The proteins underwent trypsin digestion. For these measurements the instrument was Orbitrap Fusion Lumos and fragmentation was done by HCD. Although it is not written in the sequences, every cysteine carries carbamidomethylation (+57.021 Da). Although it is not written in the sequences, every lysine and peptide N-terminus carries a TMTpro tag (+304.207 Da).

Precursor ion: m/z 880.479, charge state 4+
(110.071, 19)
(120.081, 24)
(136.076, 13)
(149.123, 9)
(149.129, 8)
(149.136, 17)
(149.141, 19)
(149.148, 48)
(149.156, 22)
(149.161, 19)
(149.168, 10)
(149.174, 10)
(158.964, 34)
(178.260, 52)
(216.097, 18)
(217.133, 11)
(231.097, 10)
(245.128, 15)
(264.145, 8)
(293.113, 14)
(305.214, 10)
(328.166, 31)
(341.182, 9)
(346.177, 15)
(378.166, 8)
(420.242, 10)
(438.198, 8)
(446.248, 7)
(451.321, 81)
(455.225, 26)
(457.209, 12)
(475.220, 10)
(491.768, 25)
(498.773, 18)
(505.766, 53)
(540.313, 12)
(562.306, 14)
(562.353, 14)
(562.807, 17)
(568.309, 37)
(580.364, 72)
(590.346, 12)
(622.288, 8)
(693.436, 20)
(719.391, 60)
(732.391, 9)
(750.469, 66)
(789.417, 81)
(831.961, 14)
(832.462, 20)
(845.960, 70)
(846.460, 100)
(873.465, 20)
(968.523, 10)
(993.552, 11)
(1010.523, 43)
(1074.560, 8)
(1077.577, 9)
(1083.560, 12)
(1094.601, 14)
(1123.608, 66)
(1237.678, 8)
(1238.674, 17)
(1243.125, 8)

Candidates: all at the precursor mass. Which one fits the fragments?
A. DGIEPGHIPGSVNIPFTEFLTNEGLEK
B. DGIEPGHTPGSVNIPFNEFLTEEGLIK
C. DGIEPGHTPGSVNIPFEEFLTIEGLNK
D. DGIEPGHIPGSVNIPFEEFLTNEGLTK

(A)

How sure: fairly high
Ions assigned: H immonium = 110.071 | F immonium = 120.081 | int TN = 216.097 | int PF-CO = 217.133 | int TE = 231.097 | int PF = 245.128 | intact tag = 305.214 | int PFT-H2O = 328.166 | int PGSV = 341.182 | int PFT = 346.177 | int FTE = 378.166 | b1 = 420.242 | y1 = 451.321 | int PGSVN = 455.225 | int PFTE = 475.220 | b7²⁺ = 505.766 | b8²⁺ = 562.306 | a3 = 562.353 | b8²⁺ 13C = 562.807 | int PGSVNI = 568.309 | y2 = 580.364 | b3 = 590.346 | int PFTEF = 622.288 | b4 = 719.391 | b12²⁺ = 732.391 | y4 = 750.469 | b13²⁺ = 789.417 | b14²⁺ = 845.960 | b14²⁺ 13C = 846.460 | b6 = 873.465 | y6 = 993.552 | b7 = 1010.523 | b18-NH3²⁺ = 1074.560 | y7-NH3 = 1077.577 | y7 = 1094.601 | b8 = 1123.608